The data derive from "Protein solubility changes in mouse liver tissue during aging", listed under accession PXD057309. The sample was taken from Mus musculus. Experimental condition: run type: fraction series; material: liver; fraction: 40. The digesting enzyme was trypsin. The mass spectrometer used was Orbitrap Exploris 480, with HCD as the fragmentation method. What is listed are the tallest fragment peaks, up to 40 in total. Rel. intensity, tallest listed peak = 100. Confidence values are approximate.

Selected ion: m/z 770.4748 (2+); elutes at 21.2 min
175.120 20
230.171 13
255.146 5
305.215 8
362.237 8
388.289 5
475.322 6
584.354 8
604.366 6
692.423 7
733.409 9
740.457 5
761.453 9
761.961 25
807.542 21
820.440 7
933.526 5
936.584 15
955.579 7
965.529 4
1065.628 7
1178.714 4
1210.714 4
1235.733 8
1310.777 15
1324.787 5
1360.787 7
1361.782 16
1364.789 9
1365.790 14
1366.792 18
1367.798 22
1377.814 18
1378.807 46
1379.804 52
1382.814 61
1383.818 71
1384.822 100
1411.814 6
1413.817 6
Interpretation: [TMTpro]-GIEESLK[TMTpro]R (confidence 99%)
Formula: C55[13C]14H120N14[15N]4O20
Calculated monoisotopic mass: 1538.9277 Da
Explained intensity: 21%
Protein's organism: Mus musculus
Residues the ladder does not order: none
What each peak is: 175.120 -> y1, 305.215 -> whole tag, 362.237 -> b1, 475.322 -> b2, 604.366 -> b3, 733.409 -> b4, 761.961 -> precursor-NH3²⁺, 807.542 -> y4, 820.440 -> b5, 933.526 -> b6, 936.584 -> y5, 1065.628 -> y6, 1178.714 -> y7